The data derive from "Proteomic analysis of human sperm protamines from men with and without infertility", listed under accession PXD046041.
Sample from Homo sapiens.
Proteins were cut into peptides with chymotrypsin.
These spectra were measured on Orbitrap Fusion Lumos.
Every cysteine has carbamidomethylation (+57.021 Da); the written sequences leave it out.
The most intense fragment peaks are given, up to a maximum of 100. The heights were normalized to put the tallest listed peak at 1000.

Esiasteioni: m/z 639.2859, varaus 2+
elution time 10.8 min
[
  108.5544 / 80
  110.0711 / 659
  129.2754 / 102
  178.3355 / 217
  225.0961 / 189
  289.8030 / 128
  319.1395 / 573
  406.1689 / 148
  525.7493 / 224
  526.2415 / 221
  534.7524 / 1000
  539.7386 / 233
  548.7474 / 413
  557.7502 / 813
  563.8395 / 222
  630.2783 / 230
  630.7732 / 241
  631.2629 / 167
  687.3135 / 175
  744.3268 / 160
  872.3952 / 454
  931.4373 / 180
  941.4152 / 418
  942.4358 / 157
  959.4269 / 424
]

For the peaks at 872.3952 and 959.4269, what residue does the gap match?
That is a gap of 87.0317, so it matches serine (S) (residue mass 87.0320).

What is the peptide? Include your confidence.
YERTHGQSHY (confident)

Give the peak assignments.
110.0711 [H immonium]; 225.0961 [internal SH]; 319.1395 [y2]; 406.1689 [y3]; 539.7386 [b9-H2O^2+]; 548.7474 [b9^2+]; 557.7502 [y9^2+]; 630.2783 [p-H2O^2+]; 630.7732 [p-NH3^2+]; 687.3135 [b5]; 872.3952 [b7]; 931.4373 [a8]; 941.4152 [b8-H2O]; 959.4269 [b8]

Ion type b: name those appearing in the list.
b5, b7, b8 and b9.

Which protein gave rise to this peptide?
Protamine-2 (PRM2, P04554), residues 44 to 53.

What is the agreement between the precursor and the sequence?
The mass error is -1.0 ppm, as the calculated m/z is 639.2865.